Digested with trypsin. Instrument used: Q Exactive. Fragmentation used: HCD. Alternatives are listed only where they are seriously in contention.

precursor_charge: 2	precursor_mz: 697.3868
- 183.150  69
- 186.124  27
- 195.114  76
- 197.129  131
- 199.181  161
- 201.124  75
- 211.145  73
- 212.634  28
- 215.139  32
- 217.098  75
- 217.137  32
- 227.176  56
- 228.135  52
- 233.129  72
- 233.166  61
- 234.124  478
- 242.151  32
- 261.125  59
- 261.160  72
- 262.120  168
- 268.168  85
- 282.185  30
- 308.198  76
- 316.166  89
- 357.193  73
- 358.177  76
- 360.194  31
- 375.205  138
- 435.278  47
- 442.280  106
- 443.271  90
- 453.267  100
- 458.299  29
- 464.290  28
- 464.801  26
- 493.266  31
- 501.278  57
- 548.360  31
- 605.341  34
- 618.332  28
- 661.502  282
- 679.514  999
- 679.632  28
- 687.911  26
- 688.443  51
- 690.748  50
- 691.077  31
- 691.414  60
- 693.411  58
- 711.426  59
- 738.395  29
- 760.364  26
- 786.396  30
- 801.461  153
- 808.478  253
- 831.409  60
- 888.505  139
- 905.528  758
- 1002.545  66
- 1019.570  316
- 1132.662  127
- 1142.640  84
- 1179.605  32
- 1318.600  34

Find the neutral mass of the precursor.
Applying (m/z − 1.00728) × 2 yields 1392.759 Da.

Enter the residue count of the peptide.
11 amino acid residues.

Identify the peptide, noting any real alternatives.
NFLNPPYIFLR, almost certain, 99%

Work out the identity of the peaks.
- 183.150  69 [?]
- 186.124  27 [?]
- 195.114  76 [internal PP]
- 197.129  131 [?]
- 199.181  161 [?]
- 201.124  75 [?]
- 211.145  73 [?]
- 212.634  28 [?]
- 215.139  32 [?]
- 217.098  75 [?]
- 217.137  32 [?]
- 227.176  56 [?]
- 228.135  52 [internal LN]
- 233.129  72 [internal PY-CO]
- 233.166  61 [internal FL-CO]
- 234.124  478 [a2]
- 242.151  32 [?]
- 261.125  59 [internal PY]
- 261.160  72 [internal FL]
- 262.120  168 [b2]
- 268.168  85 [?]
- 282.185  30 [?]
- 308.198  76 [?]
- 316.166  89 [?]
- 357.193  73 [b3-H2O]
- 358.177  76 [b3-NH3]
- 360.194  31 [?]
- 375.205  138 [b3]
- 435.278  47 [y3]
- 442.280  106 [?]
- 443.271  90 [?]
- 453.267  100 [y7++]
- 458.299  29 [?]
- 464.290  28 [?]
- 464.801  26 [?]
- 493.266  31 [?]
- 501.278  57 [?]
- 548.360  31 [y4]
- 605.341  34 [?]
- 618.332  28 [internal PPYIF]
- 661.502  282 [?]
- 679.514  999 [?]
- 679.632  28 [?]
- 687.911  26 [?]
- 688.443  51 [?]
- 690.748  50 [?]
- 691.077  31 [?]
- 691.414  60 [?]
- 693.411  58 [?]
- 711.426  59 [y5]
- 738.395  29 [?]
- 760.364  26 [?]
- 786.396  30 [?]
- 801.461  153 [?]
- 808.478  253 [y6]
- 831.409  60 [?]
- 888.505  139 [y7-NH3]
- 905.528  758 [y7]
- 1002.545  66 [y8-NH3]
- 1019.570  316 [y8]
- 1132.662  127 [y9]
- 1142.640  84 [?]
- 1179.605  32 [?]
- 1318.600  34 [?]

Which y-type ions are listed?
y3, y4, y5, y6, y7, y8 and y9.